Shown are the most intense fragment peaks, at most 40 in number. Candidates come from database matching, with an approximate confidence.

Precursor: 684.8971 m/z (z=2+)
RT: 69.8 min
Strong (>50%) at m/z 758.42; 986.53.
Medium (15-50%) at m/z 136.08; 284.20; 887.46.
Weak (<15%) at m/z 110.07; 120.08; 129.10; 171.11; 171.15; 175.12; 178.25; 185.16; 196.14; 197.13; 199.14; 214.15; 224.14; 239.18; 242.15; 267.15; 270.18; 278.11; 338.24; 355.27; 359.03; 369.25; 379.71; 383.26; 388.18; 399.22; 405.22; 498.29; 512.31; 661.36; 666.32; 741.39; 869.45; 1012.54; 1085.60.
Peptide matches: {"LGLVVEPGASLTGR": "almost certain"}
Modified residues: none
Formula: C60H105N17O19
Matched intensity: 69%
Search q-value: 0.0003
Residues whose order the peaks leave open: L1-G2, G8-G13
Annotated peaks: 758.42 -> y8+; 986.53 -> y10+; 887.46 -> y9+; 284.20 -> b3+; 355.27 -> a4+; 1085.60 -> y11+; 270.18 -> int(GLV); 383.26 -> b4+; 171.11 -> b2+; 369.25 -> int(GLVV); 869.45 -> y9-H2O+; 661.36 -> y7+; 175.12 -> y1+; 741.39 -> y8-NH3+; 171.15 -> int(VV-CO); 379.71 -> y8++; 199.14 -> int(VV)

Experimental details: This sample is of Moorella thermoacetica ATCC 39073 origin. Sample details: strain: ATCC 39073. Proteolysis was carried out with trypsin. Acquisition: HCD on Orbitrap Fusion Lumos.